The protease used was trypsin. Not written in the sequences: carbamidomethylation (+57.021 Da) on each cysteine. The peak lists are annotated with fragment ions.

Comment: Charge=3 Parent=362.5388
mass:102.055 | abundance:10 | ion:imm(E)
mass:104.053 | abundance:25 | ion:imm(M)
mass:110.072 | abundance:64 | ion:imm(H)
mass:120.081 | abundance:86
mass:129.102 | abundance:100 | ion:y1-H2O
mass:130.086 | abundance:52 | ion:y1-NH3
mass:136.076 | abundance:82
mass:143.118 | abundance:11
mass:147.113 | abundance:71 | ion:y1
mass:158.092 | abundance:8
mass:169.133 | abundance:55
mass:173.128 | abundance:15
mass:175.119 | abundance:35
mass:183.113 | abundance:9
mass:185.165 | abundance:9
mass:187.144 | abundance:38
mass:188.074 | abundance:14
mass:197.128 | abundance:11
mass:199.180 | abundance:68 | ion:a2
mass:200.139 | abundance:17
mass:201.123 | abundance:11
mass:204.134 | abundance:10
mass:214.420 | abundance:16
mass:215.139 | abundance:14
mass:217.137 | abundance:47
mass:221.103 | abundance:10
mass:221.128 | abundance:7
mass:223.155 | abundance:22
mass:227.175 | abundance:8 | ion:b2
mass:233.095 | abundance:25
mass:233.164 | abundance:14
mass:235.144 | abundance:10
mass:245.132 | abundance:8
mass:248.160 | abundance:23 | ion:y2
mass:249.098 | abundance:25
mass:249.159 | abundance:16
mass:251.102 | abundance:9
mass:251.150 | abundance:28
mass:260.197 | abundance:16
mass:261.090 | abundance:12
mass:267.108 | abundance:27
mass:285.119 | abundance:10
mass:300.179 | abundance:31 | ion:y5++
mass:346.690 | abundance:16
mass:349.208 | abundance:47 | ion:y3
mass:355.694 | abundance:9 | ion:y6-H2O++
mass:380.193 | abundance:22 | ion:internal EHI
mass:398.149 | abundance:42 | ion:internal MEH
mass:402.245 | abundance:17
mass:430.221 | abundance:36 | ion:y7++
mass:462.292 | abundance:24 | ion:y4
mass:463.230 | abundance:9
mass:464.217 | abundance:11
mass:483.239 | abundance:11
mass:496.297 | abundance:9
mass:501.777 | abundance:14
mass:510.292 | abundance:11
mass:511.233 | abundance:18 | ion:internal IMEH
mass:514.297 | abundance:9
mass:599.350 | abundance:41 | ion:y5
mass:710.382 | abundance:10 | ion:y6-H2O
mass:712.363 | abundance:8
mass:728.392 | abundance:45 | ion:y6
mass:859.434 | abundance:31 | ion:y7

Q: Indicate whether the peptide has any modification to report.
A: No.

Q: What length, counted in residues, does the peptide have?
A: 9 amino acid residues.

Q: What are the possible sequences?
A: {"IIMEHITTK": 0.99}